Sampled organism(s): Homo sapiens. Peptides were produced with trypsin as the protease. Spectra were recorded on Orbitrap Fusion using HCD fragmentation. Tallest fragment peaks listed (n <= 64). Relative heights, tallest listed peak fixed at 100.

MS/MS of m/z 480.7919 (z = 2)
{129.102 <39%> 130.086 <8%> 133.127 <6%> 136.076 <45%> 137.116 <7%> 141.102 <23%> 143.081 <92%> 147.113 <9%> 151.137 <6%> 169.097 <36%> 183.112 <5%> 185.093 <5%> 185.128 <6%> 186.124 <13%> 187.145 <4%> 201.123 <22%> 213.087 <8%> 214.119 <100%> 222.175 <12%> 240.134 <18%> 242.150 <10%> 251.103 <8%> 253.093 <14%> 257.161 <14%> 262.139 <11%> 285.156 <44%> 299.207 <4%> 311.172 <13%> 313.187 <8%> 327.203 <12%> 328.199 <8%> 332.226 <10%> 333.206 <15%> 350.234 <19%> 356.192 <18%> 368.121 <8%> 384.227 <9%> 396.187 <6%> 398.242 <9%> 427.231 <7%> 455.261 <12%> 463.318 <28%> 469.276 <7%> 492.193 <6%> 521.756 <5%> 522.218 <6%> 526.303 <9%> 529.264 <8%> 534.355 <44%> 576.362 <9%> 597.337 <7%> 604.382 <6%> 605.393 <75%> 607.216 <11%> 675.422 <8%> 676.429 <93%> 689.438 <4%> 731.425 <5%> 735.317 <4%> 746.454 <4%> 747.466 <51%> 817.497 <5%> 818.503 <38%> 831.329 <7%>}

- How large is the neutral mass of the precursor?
  M = (m/z − 1.00728) × 2 = 959.569 Da.

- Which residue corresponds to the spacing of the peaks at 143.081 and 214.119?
  Observed difference: 71.038. Matching residue: alanine (A). Residue mass: 71.037.

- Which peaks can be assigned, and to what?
  y1-H2O: 133.127
b2: 143.081
y1: 151.137
int AL: 185.128
a3: 186.124
b3: 214.119
y2: 222.175
int LQ: 242.150
a4: 257.161
b4: 285.156
int ALQ: 313.187
int AAAL: 327.203
a5: 328.199
y3-H2O: 332.226
y3-NH3: 333.206
y3: 350.234
b5: 356.192
int AALQ: 384.227
b6: 427.231
y4: 463.318
y5: 534.355
y6: 605.393
y7: 676.429
y8: 747.466
y9: 818.503

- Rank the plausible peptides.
  AAAAAAALQAK[+4.0251]
Certainty: 0.99

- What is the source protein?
  Large ribosomal subunit protein uL4 (RPL4, P36578), residues 354 to 364.

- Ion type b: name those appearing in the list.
  b2, b3, b4, b5 and b6.